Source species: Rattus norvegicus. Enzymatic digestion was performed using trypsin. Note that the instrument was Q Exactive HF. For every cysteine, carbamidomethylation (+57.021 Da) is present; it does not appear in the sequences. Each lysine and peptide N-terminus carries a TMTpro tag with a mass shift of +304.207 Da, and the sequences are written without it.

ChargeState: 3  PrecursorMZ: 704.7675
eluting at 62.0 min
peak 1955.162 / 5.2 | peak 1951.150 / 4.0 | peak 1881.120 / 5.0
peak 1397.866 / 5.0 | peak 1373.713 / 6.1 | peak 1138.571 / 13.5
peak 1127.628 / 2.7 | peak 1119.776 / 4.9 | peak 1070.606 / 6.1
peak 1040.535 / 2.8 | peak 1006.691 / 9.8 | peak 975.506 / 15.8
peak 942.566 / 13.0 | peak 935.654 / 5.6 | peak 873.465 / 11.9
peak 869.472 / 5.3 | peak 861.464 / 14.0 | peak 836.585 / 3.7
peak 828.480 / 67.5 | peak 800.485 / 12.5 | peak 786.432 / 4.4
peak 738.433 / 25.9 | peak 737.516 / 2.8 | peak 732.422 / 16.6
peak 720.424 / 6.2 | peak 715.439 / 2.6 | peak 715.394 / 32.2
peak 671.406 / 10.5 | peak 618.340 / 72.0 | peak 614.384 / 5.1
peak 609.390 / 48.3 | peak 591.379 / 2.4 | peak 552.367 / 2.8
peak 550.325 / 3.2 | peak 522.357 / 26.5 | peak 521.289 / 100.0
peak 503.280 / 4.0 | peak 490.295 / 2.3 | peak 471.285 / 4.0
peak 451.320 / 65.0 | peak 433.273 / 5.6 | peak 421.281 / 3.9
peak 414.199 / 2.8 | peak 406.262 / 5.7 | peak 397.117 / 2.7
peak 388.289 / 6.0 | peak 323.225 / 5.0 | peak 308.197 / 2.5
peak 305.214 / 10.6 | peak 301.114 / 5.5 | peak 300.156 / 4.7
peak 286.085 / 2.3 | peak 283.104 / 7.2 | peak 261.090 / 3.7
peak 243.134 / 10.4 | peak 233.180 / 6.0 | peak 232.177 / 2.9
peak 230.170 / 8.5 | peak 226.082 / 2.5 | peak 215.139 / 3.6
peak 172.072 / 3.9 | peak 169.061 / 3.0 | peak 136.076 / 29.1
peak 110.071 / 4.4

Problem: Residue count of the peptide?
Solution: Residue count: 10.

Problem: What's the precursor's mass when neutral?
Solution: The calculation (m/z − 1.00728) × 3 returns 2111.281 Da.

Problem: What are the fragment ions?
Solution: 451.320 [y1], 552.367 [y2], 737.516 [b1], 836.585 [b2], 935.654 [b3], 1006.691 [b4], 1119.776 [b5], 1397.866 [b7], 975.506 [y5-H2O], 136.076 [imm(Y)], 305.214 [intact tag]

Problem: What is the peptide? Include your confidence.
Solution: KVVAIYDYTK
Reliability: very high, 99%

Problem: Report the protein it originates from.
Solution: Abl interactor 1 (Abi1, Q9QZM5), residues 418 to 427; number of other genes with the same peptide: 2.